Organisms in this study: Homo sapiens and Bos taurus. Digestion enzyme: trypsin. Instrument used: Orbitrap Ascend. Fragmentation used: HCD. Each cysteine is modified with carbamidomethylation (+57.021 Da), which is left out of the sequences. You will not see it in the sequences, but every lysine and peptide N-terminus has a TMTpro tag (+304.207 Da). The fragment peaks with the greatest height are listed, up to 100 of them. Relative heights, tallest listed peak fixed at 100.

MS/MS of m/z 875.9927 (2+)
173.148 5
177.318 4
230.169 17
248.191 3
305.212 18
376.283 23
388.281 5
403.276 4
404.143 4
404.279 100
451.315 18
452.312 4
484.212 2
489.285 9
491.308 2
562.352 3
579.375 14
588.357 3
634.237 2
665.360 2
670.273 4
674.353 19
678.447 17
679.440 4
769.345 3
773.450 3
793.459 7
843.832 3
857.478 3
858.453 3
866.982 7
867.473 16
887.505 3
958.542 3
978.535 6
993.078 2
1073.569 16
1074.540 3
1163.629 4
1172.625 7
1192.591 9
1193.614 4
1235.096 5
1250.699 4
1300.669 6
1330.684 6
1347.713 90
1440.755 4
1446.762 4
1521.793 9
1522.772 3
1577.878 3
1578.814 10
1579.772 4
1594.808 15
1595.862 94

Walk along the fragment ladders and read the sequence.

At charge 2+, a precursor m/z of 875.9927 gives a neutral mass of 1749.971 Da.

y ions, from the C-terminus, starting at water plus a proton (19.018):
y1 451.315: +432.297 = K(+304.21)
y2 579.375: +128.060 = Q
y3 678.447: +99.072 = V
y4 793.459: +115.012 = D
y6 978.535: +185.076 = a mass that would fit A + N, or G + Q
y8 1163.629: +185.094 = a mass that would fit A + N, or G + Q
y10 1347.713: +184.084 = a mass that would fit P + S
Remaining mass between the last y ion and MH+: 403.27 = V with the terminal +304.21

The b series goes from the N-terminus, and its starting value is a proton (1.007):
b1 404.279: +403.272 = V with the terminal +304.21
b3 588.357: +184.078 = a mass that would fit P + S
b5 773.450: +185.093 = a mass that would fit A + N, or G + Q
b6 887.505: +114.055 = N
b7 958.542: +71.037 = A
b8 1073.569: +115.027 = D
b9 1172.625: +99.056 = V
b10 1300.669: +128.044 = Q
Subtract the last b ion from the whole peptide (MH+, less water): 432.30 = K(+304.21)

These singly charged ions give only part of the sequence: V{184.078}{185.093}NADVQK.

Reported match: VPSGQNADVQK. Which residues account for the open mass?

184.078: PS, 184.085 by calculation
185.093: GQ, 185.080 by calculation
The whole peptide comes to 1749.987 Da, against 1749.971 measured.

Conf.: confident, 99%
Ions assigned:
y(1) 451.315
y(2) 579.375
y(3) 678.447
y(4) 793.459
y(6) 978.535
y(8) 1163.629
y(10) 1347.713
y(10)^2 674.353
b(1) 404.279
b(3) 588.357
b(5) 773.450
b(6) 887.505
b(7) 958.542
b(8) 1073.569
b(9) 1172.625
b(10) 1300.669
y(2)-NH3 562.352
y(10)-NH3 1330.684
y(10)-H2O^2 665.360
a(1) 376.283
p-H2O^2 866.982
p-NH3^2 867.473
internal-PSGQN 484.212
intact tag 305.212